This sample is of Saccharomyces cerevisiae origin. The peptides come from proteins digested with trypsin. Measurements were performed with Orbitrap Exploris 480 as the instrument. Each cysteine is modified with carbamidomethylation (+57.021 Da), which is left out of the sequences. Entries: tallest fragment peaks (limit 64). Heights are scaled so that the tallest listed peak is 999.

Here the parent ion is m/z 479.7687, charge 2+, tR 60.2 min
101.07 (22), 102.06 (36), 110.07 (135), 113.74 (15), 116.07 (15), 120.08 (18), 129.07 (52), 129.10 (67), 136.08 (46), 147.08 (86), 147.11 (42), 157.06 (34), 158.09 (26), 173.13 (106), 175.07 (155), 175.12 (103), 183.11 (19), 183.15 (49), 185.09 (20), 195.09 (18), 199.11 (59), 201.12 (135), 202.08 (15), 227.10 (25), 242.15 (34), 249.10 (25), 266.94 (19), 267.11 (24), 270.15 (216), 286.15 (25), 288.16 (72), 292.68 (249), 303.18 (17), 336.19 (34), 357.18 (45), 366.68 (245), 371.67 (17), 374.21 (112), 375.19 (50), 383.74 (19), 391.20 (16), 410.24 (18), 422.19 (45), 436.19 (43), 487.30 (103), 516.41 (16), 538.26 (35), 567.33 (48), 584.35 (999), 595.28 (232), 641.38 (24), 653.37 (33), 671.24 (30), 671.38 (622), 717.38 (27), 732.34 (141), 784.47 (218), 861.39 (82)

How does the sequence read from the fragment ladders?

The precursor has m/z 479.7687 and charge 2+, which gives a neutral mass of 957.523 Da.

y series, reading in from the C-terminus, initial value water plus a proton (19.018):
y1 175.12: +156.10 = R
y2 303.18: +128.06 = Q
y3 374.21: +71.03 = A
y4 487.30: +113.09 = L/I
y5 584.35: +97.05 = P
y6 671.38: +87.03 = S
y7 784.47: +113.09 = L/I
MH+ - last y ion: 174.06 = tentatively S + S

b series, N-terminal residue first, counted from a proton (1.007):
b2 175.07: +174.06 = tentatively S + S
b3 288.16: +113.09 = L/I
b4 375.19: +87.03 = S

These steps get as far as [gap 174.06]LSPLAQR, leaving the gaps open. Each L may be isoleucine.

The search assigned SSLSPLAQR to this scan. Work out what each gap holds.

- SS: calculated 174.064, observed 174.06
Total: 957.524 Da calculated, 957.523 Da from the precursor.

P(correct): 99%
Fragment annotation: Imm-Q (101.07), a2 (147.08), b2-H2O (157.06), y1-NH3 (158.09), int SL-CO (173.13), b2 (175.07), y1 (175.12), int SL-H2O (183.11), int SP (185.09), int SL (201.12), b3-H2O (270.15), y2-NH3 (286.15), b3 (288.16), y5 2+ (292.68), y2 (303.18), y6 2+ (336.19), y3 (374.21), b4 (375.19), y7-H2O 2+ (383.74), int PLAQ (410.24), y4 (487.30), y5-NH3 (567.33), y5 (584.35), y6-H2O (653.37), y6 (671.38), y7 (784.47)